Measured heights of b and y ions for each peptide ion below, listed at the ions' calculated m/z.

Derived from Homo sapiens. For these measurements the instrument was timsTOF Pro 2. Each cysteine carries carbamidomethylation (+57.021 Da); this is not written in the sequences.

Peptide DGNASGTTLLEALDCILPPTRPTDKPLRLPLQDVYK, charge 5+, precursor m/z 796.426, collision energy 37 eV
{287.099, 66} b3
{310.176, 32} y2
{358.136, 80} b4
{409.245, 32} y3
{445.168, 47} b5
{488.279, 35} y8++
{502.189, 76} b6
{566.330, 84} y9++
{603.237, 44} b7
{671.398, 92} y11++
{704.285, 87} b8
{735.446, 100} y12++
{817.369, 49} b9
{862.467, 30} y7
{892.009, 56} y15++
{930.453, 33} b10
{970.060, 71} y16++
{975.551, 42} y8
{1020.584, 74} y17++
{1059.495, 49} b11
{1069.110, 64} y18++
{1117.636, 62} y19++
{1130.532, 30} b12
{1243.616, 57} b13
{1341.789, 50} y11
{1358.643, 23} b14
{1368.249, 38} y23++
{1518.674, 50} b15

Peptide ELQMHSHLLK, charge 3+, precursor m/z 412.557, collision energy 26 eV
{260.197, 56} y2
{367.719, 86} y6++
{373.281, 54} y3
{433.239, 64} y7++
{488.737, 100} b8++
{497.269, 62} y8++
{510.340, 35} y4
{553.811, 42} y9++
{597.372, 53} y5
{726.324, 34} b6
{734.431, 21} y6
{865.471, 33} y7
{976.467, 38} b8
{993.530, 35} y8

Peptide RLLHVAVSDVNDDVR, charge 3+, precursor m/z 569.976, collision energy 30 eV
{260.671, 74} b4++
{383.277, 30} b3
{496.288, 60} b9++
{509.744, 100} y9++
{520.335, 90} b4
{618.284, 25} y5
{619.404, 23} b5
{690.441, 27} b6
{717.353, 58} y6
{789.509, 40} b7
{832.380, 49} y7
{919.412, 76} y8
{991.568, 7} b9
{1018.480, 17} y9
{1089.517, 49} y10
{1188.585, 17} y11